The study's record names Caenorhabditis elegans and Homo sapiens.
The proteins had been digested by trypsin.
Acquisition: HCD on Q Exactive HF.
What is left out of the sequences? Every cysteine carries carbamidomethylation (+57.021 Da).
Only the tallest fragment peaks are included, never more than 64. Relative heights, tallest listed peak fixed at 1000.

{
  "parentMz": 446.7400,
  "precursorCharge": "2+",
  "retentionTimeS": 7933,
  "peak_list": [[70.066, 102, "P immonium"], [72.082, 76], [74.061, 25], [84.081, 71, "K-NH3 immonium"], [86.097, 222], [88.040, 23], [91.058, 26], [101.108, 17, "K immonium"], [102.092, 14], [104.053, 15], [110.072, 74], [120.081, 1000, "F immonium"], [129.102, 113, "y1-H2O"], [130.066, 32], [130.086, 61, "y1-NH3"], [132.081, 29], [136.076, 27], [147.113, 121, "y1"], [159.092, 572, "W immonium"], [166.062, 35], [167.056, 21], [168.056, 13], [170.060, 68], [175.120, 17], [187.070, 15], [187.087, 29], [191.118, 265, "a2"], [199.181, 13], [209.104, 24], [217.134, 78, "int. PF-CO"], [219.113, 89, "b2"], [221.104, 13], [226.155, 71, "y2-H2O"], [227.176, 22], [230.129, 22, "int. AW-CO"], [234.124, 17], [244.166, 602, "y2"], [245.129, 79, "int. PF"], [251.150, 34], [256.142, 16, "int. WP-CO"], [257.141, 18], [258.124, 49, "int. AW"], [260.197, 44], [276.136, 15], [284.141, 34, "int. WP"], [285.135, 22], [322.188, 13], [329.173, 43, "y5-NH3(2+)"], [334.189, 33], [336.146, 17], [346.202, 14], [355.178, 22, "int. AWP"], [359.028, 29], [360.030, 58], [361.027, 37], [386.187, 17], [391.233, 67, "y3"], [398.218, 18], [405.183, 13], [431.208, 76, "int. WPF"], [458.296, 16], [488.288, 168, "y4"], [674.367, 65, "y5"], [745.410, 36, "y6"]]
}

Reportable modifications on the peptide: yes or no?
Nope.

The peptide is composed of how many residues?
7 amino acid residues.

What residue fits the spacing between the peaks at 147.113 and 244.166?
Difference 97.053, in line with proline (P) (residue mass 97.053).

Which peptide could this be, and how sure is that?
FAWPFPK (high)

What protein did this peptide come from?
Tafazzin family protein (acl-3, Q23598, Caenorhabditis elegans), residues 17 to 23.

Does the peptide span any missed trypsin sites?
No site was missed.

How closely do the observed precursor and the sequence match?
m/z (calc) = 446.7394; error = +1.3 ppm.

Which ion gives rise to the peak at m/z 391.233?
m/z 391.233 represents y3, namely the last 3 residues (FPK), charge 1+.